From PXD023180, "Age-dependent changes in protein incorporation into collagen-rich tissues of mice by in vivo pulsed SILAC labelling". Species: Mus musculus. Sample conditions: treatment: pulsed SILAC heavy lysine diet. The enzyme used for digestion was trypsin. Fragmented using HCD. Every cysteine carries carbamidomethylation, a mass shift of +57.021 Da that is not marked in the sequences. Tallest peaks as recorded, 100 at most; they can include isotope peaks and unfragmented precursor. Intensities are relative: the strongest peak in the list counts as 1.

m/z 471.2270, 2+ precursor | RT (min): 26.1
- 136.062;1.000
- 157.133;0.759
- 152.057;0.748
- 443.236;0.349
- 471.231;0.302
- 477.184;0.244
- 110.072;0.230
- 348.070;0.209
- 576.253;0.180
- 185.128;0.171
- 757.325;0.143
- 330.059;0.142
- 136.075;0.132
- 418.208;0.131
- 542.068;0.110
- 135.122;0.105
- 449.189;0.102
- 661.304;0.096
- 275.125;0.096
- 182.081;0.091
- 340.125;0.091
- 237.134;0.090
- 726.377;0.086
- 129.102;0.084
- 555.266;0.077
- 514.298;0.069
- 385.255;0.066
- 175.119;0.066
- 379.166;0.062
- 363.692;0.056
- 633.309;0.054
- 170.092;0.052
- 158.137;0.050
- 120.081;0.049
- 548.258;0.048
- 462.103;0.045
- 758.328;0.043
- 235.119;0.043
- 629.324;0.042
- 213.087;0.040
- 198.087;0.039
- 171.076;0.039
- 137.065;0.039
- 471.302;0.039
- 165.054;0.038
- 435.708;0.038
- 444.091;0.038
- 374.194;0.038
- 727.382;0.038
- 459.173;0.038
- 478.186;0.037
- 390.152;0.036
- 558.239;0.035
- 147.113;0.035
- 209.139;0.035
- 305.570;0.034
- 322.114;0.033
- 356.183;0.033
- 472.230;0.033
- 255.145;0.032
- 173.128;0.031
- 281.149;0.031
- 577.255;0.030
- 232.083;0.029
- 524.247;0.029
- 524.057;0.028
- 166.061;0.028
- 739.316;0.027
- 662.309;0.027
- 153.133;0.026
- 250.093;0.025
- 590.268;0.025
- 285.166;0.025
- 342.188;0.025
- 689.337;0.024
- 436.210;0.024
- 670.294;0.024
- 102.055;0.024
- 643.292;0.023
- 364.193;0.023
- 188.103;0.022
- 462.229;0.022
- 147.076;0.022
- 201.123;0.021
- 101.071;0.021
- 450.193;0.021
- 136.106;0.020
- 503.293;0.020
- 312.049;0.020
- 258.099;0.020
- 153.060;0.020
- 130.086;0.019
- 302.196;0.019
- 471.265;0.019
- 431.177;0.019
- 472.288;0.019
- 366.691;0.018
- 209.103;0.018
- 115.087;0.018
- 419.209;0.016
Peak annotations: 110.072 imm. H, 136.075 imm. Y, 157.133 a2, 158.137 a2 iso1, 182.081 y1, 185.128 b2, 281.149 y2, 322.114 internal SDH-H2O, 340.125 internal SDH, 374.194 internal HHV, 379.166 y6^2, 390.152 internal DHH, 418.208 y3, 419.209 y3 iso1, 435.708 y7^2, 436.210 y7^2 iso1, 477.184 internal SDHH, 478.186 internal SDHH iso1, 524.247 b5, 555.266 y4, 633.309 a6, 643.292 b6-H2O, 661.304 b6, 662.309 b6 iso1, 670.294 y5, 739.316 y6-H2O, 757.325 y6, 758.328 y6 iso1
Best match: ALSDHHVY [99%]
Modified residues: none
Error: -0.9 ppm
Cleavages seen: 7 of 7
Observed mass: 940.439 Da
Peptide ends: one end was not made by the enzyme
Residues the ladder does not order: none